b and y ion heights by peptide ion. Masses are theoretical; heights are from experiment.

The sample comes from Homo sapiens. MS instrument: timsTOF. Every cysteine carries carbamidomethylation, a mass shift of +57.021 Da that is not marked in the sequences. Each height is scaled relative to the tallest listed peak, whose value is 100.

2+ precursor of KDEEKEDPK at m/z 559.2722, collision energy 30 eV
244.166=72 y2+
359.193=84 y3+
373.172=53 b3+
616.330=87 y5+
630.309=80 b5+
874.379=62 b7+
989.442=100 y8+

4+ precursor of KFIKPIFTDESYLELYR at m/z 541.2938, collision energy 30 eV
451.266=33 y3+
580.309=79 y4+
610.340=100 b10++
653.856=50 b11++
693.393=52 y5+
856.451=32 b14++
856.456=50 y6+

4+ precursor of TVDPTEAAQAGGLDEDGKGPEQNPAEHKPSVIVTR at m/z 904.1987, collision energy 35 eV
643.293=93 b6+
771.472=100 y7+
906.916=31 b19++
913.426=85 b9+
1080.064=99 y20++

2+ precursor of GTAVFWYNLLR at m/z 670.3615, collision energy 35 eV
288.203=48 y2+
401.287=100 y3+
476.250=55 b5+
515.330=59 y4+
678.393=82 y5+
864.473=56 y6+
1011.541=41 y7+
1110.609=50 y8+
1181.647=30 y9+

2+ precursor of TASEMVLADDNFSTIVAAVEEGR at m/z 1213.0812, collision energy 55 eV
361.183=73 y3+
389.167=38 b4+
490.226=49 y4+
520.207=53 b5+
589.294=38 y5+
619.276=35 b6+
660.331=100 y6+
731.368=89 y7+
732.360=64 b7+
803.397=49 b8+
830.437=52 y8+
918.424=27 b9+
943.521=43 y9+
1033.451=40 b10+
1044.568=50 y10+
1131.600=33 y11+
1147.494=38 b11+
1278.669=33 y12+
1294.562=30 b12+
1381.594=39 b13+
1392.712=16 y13+
1693.803=25 y16+
1694.794=21 b16+

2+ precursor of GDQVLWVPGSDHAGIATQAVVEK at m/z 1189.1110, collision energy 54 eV
301.114=100 b3+
400.183=12 b4+
513.267=12 b5+
673.388=95 y6+
699.346=100 b6+
774.436=69 y7+
798.414=73 b7+
845.473=85 y8+
952.489=97 b9+
1579.807=80 y16+

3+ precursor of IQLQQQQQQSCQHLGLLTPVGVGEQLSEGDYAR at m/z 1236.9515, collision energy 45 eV
483.293=9 b4+
581.268=53 y5+
740.357=45 y14++
797.342=45 y7+
874.928=100 b14++
1016.523=87 b17++
1038.485=21 y9+
1067.047=43 b18++
1123.585=45 b9+
1170.103=51 y22++
1224.549=12 y11+

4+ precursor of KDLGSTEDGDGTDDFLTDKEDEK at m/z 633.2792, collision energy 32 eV
501.267=30 b5+
520.225=44 y4+
602.314=67 b6+
620.291=10 y10++
648.320=16 y5+
677.804=44 y11++
728.328=54 y12++
731.357=58 b7+
756.839=61 y13++
763.347=7 y6+
814.352=100 y14++
842.863=24 y15++
846.384=63 b8+
864.395=42 y7+
903.405=43 b9+
964.898=35 y17++
977.479=11 y8+
1018.432=20 b10+
1075.454=30 b11+
1124.547=27 y9+
1354.601=30 y11+

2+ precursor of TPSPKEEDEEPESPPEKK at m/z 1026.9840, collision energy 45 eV
598.356=40 y5+
640.330=50 b6+
685.388=98 y6+
769.373=100 b7+
884.400=80 b8+
911.483=43 y8+
1013.442=15 b9+
1169.568=84 y10+

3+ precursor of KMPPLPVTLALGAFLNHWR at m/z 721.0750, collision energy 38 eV
361.198=100 y2+
557.301=58 y9++
567.332=39 b5+
612.300=60 y4+
775.462=30 b15++
864.501=60 b8+
872.453=50 y6+
943.490=56 y7+
951.541=92 y17++
1000.511=26 y8+
1048.622=40 b10+
1113.595=51 y9+
1184.632=43 y10+

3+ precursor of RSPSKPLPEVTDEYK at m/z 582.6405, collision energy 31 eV
310.176=39 y2+
327.190=66 b6++
383.732=52 b7++
428.225=30 b4+
439.219=36 y3+
490.732=55 y8++
496.780=100 b9++
546.314=51 b10++
554.246=29 y4+
556.320=31 b5+
653.373=53 b6+
654.351=37 b12++
655.293=42 y5+
718.873=58 b13++
754.362=25 y6+
766.457=20 b7+
883.404=49 y7+
980.457=89 y8+

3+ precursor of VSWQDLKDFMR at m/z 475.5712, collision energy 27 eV
453.228=62 y3+
526.763=69 y8++
568.255=58 y4+
619.803=18 y9++
663.319=100 y10++
696.350=19 y5+
809.434=52 y6+
924.461=41 y7+
1052.519=34 y8+